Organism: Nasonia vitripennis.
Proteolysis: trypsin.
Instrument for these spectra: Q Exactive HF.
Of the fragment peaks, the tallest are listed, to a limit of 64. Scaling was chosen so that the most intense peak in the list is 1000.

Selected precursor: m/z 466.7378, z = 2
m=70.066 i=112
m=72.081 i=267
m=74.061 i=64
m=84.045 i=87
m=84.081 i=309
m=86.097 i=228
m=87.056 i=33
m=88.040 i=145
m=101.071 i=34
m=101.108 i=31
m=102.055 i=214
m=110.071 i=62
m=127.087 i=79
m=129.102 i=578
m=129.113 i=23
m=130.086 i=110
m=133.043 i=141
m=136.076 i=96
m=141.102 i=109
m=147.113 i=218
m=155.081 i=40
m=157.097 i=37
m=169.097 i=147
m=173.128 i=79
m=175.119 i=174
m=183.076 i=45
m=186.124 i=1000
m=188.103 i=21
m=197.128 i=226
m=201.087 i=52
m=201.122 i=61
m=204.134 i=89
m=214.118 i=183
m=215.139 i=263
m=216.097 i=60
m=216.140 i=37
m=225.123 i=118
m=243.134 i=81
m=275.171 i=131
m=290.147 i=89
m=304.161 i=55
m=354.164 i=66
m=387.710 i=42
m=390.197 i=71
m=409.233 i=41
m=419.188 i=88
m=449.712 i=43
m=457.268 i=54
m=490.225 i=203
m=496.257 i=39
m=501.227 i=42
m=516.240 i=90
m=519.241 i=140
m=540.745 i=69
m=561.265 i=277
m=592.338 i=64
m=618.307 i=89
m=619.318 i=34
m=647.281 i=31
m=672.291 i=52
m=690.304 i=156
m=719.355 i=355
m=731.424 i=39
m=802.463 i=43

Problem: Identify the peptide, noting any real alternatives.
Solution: {"NVTVEDAGK": 0.99}

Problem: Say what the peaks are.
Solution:
V immonium 72.08
T immonium 74.06
E-H2O immonium 84.05
K-NH3 immonium 84.08
a1 87.06
D immonium 88.04
K immonium 101.11
E immonium 102.06
y1-H2O 129.10
y1-NH3 130.09
y1 147.11
a2 186.12
y2 204.13
b2 214.12
y3 275.17
y4 390.20
y5-H2O 501.23
y5 519.24
y6 618.31
y7 719.36
Probable second peptide in the scan: ELEAAEDR [z=2] - y1 175.12, b2 243.13, y2 290.15, y3 419.19, y4 490.23, y5 561.27, y6 690.30